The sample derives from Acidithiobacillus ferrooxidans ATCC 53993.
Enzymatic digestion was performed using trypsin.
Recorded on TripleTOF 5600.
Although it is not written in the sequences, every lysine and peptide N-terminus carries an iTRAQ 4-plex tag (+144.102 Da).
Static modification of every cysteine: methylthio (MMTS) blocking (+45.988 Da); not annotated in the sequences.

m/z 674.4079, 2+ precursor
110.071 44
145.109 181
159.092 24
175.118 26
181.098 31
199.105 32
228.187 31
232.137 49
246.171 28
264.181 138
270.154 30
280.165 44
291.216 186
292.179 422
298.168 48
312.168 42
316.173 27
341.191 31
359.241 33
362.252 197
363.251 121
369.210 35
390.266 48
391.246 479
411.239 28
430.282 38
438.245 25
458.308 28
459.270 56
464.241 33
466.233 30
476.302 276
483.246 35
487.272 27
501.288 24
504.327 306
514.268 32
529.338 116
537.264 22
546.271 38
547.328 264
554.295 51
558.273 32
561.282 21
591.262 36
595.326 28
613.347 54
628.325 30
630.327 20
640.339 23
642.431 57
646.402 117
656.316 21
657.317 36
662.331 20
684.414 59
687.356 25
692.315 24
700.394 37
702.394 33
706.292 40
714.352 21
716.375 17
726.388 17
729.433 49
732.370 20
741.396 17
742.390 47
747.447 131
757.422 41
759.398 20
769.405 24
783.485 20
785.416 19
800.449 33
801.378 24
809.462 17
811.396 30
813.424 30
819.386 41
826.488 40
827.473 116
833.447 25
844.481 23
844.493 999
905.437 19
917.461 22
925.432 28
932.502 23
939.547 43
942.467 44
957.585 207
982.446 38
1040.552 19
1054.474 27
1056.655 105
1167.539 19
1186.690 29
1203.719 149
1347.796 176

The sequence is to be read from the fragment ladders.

Given a precursor m/z of 674.4079 and a charge of 2+, the neutral mass equals 1346.801 Da.

Reading the y ions from the C-terminus, with water plus a proton (19.018) as the start:
y1 291.216: +272.198 = K(+144.10)
y2 362.252: +71.036 = A
y3 476.302: +114.050 = N
y4 547.328: +71.026 = A
y5 646.402: +99.074 = V
y6 747.447: +101.045 = T
y7 844.493: +97.046 = P
y8 957.585: +113.092 = L/I
y9 1056.655: +99.070 = V
The last y ion falls 291.15 short of MH+, which corresponds to F with the terminal +144.10

b series, read from the N-terminus, beginning at a proton (1.007):
b1 292.179: +291.172 = F with the terminal +144.10
b2 391.246: +99.067 = V
b3 504.327: +113.081 = L/I

So the match is FVLPTVANAK, and its mass works out to 1346.817 Da. Caveat: nothing in these steps tells L from I.

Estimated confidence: 99%
What each peak is: 145.109 tag ion, 264.181 a(1), 291.216 y(1), 292.179 b(1), 362.252 y(2), 363.251 a(2), 369.210 PTVA internal, 391.246 b(2), 459.270 y(3)-NH3, 476.302 y(3), 504.327 b(3), 547.328 y(4), 554.295 PTVANA internal, 646.402 y(5), 684.414 b(5)-H2O, 729.433 y(6)-H2O, 747.447 y(6), 783.485 b(6)-H2O, 826.488 y(7)-H2O, 827.473 y(7)-NH3, 844.493 y(7), 957.585 y(8), 1056.655 y(9)